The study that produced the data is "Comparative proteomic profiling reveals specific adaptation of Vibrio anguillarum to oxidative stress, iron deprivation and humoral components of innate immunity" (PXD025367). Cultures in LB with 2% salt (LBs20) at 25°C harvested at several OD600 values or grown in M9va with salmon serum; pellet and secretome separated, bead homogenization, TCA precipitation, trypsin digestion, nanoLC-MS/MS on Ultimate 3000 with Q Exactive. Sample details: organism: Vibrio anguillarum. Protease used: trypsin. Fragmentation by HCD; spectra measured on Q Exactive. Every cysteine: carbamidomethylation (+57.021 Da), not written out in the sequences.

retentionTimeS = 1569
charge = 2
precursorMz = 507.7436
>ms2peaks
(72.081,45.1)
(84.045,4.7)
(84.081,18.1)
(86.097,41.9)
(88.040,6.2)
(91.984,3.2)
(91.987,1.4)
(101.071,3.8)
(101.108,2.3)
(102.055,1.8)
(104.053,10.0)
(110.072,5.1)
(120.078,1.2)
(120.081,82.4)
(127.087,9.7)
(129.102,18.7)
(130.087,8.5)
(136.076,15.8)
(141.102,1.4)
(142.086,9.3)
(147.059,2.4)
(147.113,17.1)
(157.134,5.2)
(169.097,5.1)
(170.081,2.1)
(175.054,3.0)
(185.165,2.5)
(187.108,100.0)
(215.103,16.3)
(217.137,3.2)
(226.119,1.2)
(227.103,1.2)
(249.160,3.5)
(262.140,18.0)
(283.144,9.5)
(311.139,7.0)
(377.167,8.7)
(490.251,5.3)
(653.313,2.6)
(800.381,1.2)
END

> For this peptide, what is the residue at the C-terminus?
K (lysine).

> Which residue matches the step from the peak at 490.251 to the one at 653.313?
The gap equals 163.062 and corresponds to tyrosine (Y), which has a residue mass of 163.063.

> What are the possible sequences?
DVFYIDDK
Match confidence: secure, 99%

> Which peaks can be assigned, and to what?
72.081 = immonium V | 84.081 = immonium K-NH3 | 86.097 = immonium L/I | 88.040 = a1 | 101.108 = immonium K | 120.081 = immonium F | 129.102 = y1-H2O | 130.087 = y1-NH3 | 136.076 = immonium Y | 147.113 = y1 | 187.108 = a2 | 215.103 = b2 | 262.140 = y2 | 283.144 = internal FY-CO | 311.139 = internal FY | 377.167 = y3 | 490.251 = y4 | 653.313 = y5 | 800.381 = y6

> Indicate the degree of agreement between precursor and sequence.
Using the theoretical m/z of 507.7426, one obtains an error of +2.0 ppm.

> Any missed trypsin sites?
There are none.

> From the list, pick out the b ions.
b2.

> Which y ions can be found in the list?
y1, y2, y3, y4, y5 and y6.